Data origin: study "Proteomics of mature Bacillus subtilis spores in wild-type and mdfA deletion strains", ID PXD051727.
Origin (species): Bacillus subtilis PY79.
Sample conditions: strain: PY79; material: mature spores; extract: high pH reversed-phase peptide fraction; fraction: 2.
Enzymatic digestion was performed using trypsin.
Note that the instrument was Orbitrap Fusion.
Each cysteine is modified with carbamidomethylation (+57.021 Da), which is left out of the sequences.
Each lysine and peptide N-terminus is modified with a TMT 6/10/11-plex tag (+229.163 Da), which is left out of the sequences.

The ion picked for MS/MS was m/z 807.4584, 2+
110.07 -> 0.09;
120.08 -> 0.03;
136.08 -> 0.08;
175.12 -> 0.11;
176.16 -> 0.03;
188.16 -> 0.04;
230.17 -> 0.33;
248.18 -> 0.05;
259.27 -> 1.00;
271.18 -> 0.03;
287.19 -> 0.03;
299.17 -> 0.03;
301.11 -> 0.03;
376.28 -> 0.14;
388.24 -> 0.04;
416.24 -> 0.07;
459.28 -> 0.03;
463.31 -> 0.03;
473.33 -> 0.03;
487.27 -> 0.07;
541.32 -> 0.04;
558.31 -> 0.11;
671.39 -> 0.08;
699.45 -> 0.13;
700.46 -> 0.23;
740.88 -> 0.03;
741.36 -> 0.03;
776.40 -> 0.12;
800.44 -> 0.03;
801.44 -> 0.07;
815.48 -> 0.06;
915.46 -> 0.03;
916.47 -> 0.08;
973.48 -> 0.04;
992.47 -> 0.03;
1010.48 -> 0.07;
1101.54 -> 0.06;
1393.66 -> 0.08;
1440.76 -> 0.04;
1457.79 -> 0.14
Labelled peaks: 175.12: y1 +R; 699.45: y6; 287.19: b1 +G; 416.24: b2 +E; 487.27: b3 +A; 558.31: b4 +A; 671.39: b5 +I; 800.44: b6 +E; 915.46: b7 +N(+0.98); 271.18: y2-17; 388.24: a2; 459.28: a3; 230.17: cleaved tag
Possible peptides:
#1 GEAAIEN(+0.98)GQLILR (very high)
Formula: C67[13C]4H121N18[15N]O23 | Calculated monoisotopic mass: 1612.8987 Da | Precursor mass error: +2.2 ppm | Bonds covered: 8 of 12 | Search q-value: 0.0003 | Organism: Bacillus subtilis | Neutral mass: 1612.902 Da | Residues the ladder does not order: G8-L12